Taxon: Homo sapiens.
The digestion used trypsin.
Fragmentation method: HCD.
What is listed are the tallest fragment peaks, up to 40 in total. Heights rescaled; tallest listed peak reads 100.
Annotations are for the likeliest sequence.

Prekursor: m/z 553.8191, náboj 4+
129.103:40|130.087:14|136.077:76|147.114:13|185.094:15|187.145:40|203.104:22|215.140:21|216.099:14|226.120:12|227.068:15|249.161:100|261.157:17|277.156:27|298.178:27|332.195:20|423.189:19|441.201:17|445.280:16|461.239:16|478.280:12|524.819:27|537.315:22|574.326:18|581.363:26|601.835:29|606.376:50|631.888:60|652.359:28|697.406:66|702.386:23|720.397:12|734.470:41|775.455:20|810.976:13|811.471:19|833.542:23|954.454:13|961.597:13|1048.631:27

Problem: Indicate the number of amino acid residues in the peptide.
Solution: Peptide length = 20 residues.

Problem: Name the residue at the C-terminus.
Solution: Lysine (K)

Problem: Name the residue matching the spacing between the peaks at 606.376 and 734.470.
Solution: Gap: 128.094 | Match: lysine (K) | Residue mass: 128.095

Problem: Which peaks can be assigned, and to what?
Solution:
129.103 y1-H2O
130.087 y1-NH3
136.077 immonium Y
147.114 y1
185.094 internal-TT-H2O
187.145 internal-IT-CO
203.104 internal-TT
215.140 internal-IT
216.099 internal-SQ
249.161 a2
277.156 b2
461.239 b4-H2O
524.819 y9++
574.326 b5-H2O
581.363 y10++
606.376 y5
631.888 y11++
697.406 y12++
702.386 b7-H2O
720.397 b7
734.470 y6
775.455 y14++
810.976 y15++
811.471 y15++ M+1
833.542 y7
961.597 y8
1048.631 y9

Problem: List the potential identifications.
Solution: YITTIAGVMTLSQVKGFVRK
Estimated confidence: 99%

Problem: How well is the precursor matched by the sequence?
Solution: The error is +1.1 ppm, given a calculated m/z of 553.8185.